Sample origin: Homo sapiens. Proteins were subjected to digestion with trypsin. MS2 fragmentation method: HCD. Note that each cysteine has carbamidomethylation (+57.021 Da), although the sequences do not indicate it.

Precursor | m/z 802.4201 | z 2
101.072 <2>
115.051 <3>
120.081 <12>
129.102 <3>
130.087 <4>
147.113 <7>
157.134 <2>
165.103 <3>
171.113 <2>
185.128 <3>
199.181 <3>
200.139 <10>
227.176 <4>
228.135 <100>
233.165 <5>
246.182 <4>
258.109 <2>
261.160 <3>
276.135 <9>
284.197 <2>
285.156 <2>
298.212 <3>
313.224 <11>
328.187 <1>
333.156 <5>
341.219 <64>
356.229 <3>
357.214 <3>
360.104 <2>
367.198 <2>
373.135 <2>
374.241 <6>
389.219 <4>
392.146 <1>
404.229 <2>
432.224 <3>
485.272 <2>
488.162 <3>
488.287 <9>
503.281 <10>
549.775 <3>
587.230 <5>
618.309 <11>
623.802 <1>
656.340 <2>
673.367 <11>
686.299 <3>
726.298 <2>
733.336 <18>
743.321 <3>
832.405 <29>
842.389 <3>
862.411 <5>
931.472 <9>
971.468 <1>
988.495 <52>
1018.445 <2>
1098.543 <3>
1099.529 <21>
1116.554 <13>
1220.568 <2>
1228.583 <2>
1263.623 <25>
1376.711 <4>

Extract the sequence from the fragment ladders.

The uncharged mass of the precursor at m/z 802.4201 (2+) is 1602.826 Da.

y ladder (C-terminus first), start = water + proton (19.018):
y1 147.113: +128.095 = K
y2 246.182: +99.069 = V
y3 374.241: +128.059 = Q
y4 503.281: +129.040 = E
y5 618.309: +115.028 = D
y6 733.336: +115.027 = D
y7 832.405: +99.069 = V
y8 931.472: +99.067 = V
y9 988.495: +57.023 = G
y10 1116.554: +128.059 = Q
y11 1263.623: +147.069 = F
y12 1376.711: +113.088 = L/I
Last y ion to MH+: 227.12 = a gap consistent with A + R, or L/I + N, or Q + V

b ladder (N-terminus first), start = proton (1.007):
b 115.051: +114.044 = possibly N, or G + G
b 228.135: +113.084 = L/I
b 341.219: +113.084 = L/I
b 488.287: +147.068 = F
b 673.367: +185.080 = a gap consistent with A + N, or G + Q

The steps fix [gap 114.044]LLFQGVVDDEQVK, where a mass stands for residues that they leave open. I and L are not distinguished.

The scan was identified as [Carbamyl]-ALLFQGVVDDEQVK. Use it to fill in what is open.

[Carbamyl]-A accounts for the 114.044 gap (calc. 114.043).
Whole peptide: calculated 1602.825 Da, measured 1602.826.

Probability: 99%
Explained peaks: 101.072 (Q immonium), 115.051 (b1), 120.081 (F immonium), 129.102 (y1-18), 130.087 (y1-17), 147.113 (y1), 199.181 (int(LL-28)), 200.139 (a2), 227.176 (int(LL)), 228.135 (b2), 233.165 (int(LF-28)), 246.182 (y2), 258.109 (int(EQ)), 261.160 (int(LF)), 276.135 (int(FQ)), 285.156 (int(QGV)), 313.224 (a3), 333.156 (int(FQG)), 341.219 (b3), 356.229 (y3-18), 357.214 (y3-17), 360.104 (int(DDE)), 373.135 (int(DEQ)), 374.241 (y3), 389.219 (int(LFQ)), 432.224 (int(FQGV)), 485.272 (y4-18), 488.162 (int(DDEQ)), 488.287 (b4), 503.281 (y4), 549.775 (y10-18(2+)), 618.309 (y5), 623.802 (y11-17(2+)), 656.340 (b6-17), 673.367 (b6), 733.336 (y6), 832.405 (y7), 931.472 (y8), 971.468 (y9-17), 988.495 (y9), 1098.543 (y10-18), 1099.529 (y10-17), 1116.554 (y10), 1263.623 (y11), 1376.711 (y12)